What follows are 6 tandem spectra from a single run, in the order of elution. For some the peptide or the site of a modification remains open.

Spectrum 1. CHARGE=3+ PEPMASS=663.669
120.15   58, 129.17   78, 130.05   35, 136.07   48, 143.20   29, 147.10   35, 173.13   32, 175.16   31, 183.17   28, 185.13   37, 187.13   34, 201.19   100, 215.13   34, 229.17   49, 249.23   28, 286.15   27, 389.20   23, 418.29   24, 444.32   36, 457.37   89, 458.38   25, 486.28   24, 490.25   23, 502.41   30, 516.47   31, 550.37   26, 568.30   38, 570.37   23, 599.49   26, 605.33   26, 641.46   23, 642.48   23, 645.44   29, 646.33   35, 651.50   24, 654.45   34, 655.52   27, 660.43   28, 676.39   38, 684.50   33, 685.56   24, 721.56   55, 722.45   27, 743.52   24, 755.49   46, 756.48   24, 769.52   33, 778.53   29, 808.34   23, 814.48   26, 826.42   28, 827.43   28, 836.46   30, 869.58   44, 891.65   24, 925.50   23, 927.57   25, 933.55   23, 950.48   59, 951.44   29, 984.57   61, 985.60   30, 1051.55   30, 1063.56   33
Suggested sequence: IAM(+15.99)GLPVGAVINC(+57.02)ADNTGAK selected as M+1
Conf.: high, 99%
Calculated monoisotopic mass: 1986.9867 Da
Cleavages seen: 13 of 19
Organism: Exaiptasia diaphana
Measured neutral mass: 1987.985 Da (M+1 peak)
Marked peaks:
129.17	y1-H2O
950.48	y9
755.49	b8
676.39	y7
185.13	b2
147.10	y1
1063.56	y10
502.41	b5
836.46	y8
951.44	y9+i
826.42	b9
599.49	b6
605.33	y6
756.48	b8+i
490.25	y5
389.20	b4
925.50	b10

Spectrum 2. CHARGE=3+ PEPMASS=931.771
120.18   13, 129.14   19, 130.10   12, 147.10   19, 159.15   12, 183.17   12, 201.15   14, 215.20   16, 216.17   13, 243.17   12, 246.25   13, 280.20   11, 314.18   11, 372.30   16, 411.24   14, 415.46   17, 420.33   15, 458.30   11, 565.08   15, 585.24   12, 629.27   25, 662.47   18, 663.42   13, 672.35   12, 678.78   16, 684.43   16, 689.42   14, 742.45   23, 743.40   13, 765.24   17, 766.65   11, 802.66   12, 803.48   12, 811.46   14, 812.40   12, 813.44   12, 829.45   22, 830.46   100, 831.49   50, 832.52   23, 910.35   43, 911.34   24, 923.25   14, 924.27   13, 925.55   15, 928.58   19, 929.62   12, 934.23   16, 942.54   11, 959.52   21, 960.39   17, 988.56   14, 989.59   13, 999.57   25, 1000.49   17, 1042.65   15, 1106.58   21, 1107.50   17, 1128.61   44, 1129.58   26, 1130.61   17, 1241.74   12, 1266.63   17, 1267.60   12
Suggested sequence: AYHEQLSVAEITNAC(+57.02)FEPPN(+0.98)QM(+15.99)VK
Conf.: medium, 65%
Other possibilities: AYHEQLSVAEITNAC(+57.02)FEPPNQ(+0.98)M(+15.99)VK - very low, 20%
Organism: Exaiptasia diaphana
Measured neutral mass: 2792.291 Da
Marked peaks (top candidate):
830.46	y7
831.49	y7+i
1128.61	b10
1129.58	b10+i
629.27	b5
999.57	b9
742.45	b6
829.45	b7
959.52	y8
1106.58	y9
928.58	b8
147.10	y1
129.14	y1-H2O
415.46	b7(2+)
1107.50	y9+i
1266.63	y10
1000.49	b9+i
372.30	b3
565.08	b10(2+)
811.46	b7-H2O
743.40	b6+i
120.18	immonium F
246.25	y2
929.62	b8+i
1241.74	b11
1267.60	y10+i

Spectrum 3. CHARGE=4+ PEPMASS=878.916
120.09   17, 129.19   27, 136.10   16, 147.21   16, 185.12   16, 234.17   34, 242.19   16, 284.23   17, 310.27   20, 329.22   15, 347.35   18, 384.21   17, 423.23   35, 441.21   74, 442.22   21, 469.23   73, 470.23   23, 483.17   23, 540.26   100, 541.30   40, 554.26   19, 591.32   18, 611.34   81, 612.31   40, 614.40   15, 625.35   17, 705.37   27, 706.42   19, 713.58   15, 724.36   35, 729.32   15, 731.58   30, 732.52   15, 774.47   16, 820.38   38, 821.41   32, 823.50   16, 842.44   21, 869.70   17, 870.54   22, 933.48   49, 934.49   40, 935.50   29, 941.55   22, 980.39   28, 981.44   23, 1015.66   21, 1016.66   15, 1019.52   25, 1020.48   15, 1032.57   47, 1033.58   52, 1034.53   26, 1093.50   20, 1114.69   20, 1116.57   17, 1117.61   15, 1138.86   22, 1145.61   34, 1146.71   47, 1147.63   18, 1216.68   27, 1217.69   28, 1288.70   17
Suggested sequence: KEAESC(+57.02)DC(+57.02)LQGFQLTH(+57.02)SLGGGTGSGM(+15.99)GTLLISK
Conf.: low, 60%
Other possibilities: none of these - low, 40%
Measured neutral mass: 3511.635 Da
Marked peaks:
540.26	y11(2+)
611.34	b10(2+)
441.21	b4-NH3
1146.71	y23(2+)
820.38	b7
234.17	y2
731.58	y7
1217.69	b22(2+)
980.39	b8
129.19	y1-H2O
705.37	b6
1019.52	y29(3+)
1138.86	b20(2+)
442.22	b4-NH3+i
1093.50	b9
347.35	y3
120.09	immonium F
147.21	y1
732.52	y7+i
329.22	b3
713.58	b12(2+) or y7-H2O

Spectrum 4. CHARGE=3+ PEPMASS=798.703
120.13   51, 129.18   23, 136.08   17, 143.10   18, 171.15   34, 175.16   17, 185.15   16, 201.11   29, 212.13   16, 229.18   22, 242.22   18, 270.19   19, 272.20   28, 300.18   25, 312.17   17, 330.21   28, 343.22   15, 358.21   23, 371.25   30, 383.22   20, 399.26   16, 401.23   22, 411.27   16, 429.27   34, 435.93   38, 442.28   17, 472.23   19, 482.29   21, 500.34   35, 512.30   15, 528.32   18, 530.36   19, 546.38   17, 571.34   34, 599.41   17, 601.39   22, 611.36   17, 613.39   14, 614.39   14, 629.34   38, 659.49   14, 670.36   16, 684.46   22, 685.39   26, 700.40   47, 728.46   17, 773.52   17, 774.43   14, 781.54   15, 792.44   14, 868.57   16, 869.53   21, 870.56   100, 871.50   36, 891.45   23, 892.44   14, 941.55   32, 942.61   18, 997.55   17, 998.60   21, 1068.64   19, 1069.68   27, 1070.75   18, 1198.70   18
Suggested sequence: (+57.02)-YGIDATNVGDEGGFAPNIQENR
Conf.: very low, 30%
Other possibilities: none of these - medium, 70%
Measured neutral mass: 2393.087 Da
Marked peaks:
870.56	y7
120.13	immonium F
435.93	y7(2+)
871.50	y7+i
941.55	y8
272.20	y2-NH3
330.21	y5(2+)
891.45	b8
401.23	y3-NH3
528.32	y4-H2O
942.61	y8+i
546.38	y4
773.52	y6
175.16	y1
136.08	immonium Y
868.57	b17(2+)
659.49	y5
892.44	b8+i
792.44	b7

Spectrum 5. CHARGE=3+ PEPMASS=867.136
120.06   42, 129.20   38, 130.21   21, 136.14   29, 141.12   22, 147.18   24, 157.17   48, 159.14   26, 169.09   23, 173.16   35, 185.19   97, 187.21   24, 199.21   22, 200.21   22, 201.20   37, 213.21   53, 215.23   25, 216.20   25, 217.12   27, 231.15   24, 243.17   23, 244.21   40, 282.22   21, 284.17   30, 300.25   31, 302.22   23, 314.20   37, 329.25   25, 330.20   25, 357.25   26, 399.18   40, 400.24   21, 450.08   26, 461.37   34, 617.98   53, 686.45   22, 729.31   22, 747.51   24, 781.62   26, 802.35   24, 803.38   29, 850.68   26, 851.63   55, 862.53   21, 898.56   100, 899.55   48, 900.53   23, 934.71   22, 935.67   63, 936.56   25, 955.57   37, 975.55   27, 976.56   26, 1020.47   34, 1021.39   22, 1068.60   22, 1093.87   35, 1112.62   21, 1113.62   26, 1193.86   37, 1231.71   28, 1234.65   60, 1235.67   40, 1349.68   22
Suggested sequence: IVSLFAEQNDLHYAVPGGLIGVGTK selected as M+1
Conf.: fairly high, 90%
Calculated monoisotopic mass: 2597.3853 Da
Cleavages seen: 9 of 24
Organism: Exaiptasia diaphana
Measured neutral mass: 2598.386 Da (M+1 peak)
Marked peaks:
898.56	y10
185.19	a2
213.21	b2
120.06	immonium F
129.20	y1-H2O
1193.86	y23(2+)
1093.87	y21(2+)
1020.47	y20(2+)
461.37	y5
300.25	b3
136.14	immonium Y
1231.71	y13
975.55	y19-H2O(2+)
450.08	y10(2+)
147.18	y1
231.15	y2-NH3 or y5(2+)
1068.60	y12
1349.68	b12-H2O
282.22	b3-H2O

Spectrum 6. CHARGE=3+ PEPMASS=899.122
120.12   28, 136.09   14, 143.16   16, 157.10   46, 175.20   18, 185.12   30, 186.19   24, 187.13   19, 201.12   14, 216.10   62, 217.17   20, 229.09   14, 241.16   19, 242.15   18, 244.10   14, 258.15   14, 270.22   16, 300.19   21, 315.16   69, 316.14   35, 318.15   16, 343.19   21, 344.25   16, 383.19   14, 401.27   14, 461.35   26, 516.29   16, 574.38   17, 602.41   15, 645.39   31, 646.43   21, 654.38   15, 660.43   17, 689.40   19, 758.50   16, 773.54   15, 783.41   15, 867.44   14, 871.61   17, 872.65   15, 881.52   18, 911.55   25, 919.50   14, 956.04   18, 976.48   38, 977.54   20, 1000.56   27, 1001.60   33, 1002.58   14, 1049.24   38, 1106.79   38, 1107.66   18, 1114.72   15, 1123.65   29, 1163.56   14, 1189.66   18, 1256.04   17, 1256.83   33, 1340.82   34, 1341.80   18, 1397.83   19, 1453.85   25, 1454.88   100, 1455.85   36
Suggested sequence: AIADLDSVDEEGYKDSTLIMQLLR
Conf.: fairly high, 90%
Calculated monoisotopic mass: 2694.3422 Da
Cleavages seen: 10 of 23
Measured neutral mass: 2694.344 Da
Marked peaks:
157.10	a2 or y1-H2O
1106.79	y19(2+)
1049.24	y18(2+)
185.12	b2
343.19	a4
1189.66	y10
175.20	y1
956.04	y16(2+)
1256.04	y22(2+)
660.43	y5
270.22	y2-H2O
773.54	y6
1163.56	y20(2+)
401.27	y3
136.09	immonium Y
383.19	y3-H2O
201.12	y3(2+)

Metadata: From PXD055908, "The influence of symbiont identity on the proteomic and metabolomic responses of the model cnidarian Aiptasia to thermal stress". The sample analysed here came from Exaiptasia diaphana. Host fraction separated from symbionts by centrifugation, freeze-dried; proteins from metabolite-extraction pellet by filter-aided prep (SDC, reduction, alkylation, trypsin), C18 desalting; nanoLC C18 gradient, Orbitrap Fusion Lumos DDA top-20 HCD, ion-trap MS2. Sample details: material: host tissue fraction (symbionts removed). Digested with trypsin. Setup: Orbitrap Fusion Lumos, HCD. MS2 resolution: low (0.5 m/z tolerance).